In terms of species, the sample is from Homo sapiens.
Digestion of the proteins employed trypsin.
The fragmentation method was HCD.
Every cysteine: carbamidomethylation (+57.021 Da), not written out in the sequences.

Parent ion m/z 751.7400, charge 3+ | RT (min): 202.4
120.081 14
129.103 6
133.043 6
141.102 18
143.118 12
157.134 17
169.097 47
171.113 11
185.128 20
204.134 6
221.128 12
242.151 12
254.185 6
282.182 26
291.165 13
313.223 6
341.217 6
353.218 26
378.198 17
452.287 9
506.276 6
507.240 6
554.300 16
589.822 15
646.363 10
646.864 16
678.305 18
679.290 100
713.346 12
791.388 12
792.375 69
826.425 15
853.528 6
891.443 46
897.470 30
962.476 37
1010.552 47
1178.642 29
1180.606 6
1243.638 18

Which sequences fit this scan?
ALGVEQDLALPAIAVIGDQ[+0.9840]SSGK
Confidence: almost certain

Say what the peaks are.
y1-H2O	129.103
internal PA-CO	141.102
internal LG-CO	143.118
a2	157.134
internal PA	169.097
internal LG	171.113
b2	185.128
y2	204.134
b3	242.151
internal ALP	282.182
y3	291.165
a4	313.223
b4	341.217
internal ALPA	353.218
y4	378.198
internal PAIAV	452.287
y5	507.240
y7	679.290
b7	713.346
y8	792.375
b8	826.425
y9	891.443
b9	897.470
y10	962.476
b10	1010.552
b12	1178.642

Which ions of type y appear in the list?
y2, y3, y4, y5, y7, y8, y9 and y10.

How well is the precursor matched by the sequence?
Theory gives m/z 751.7373; the error is then +3.6 ppm.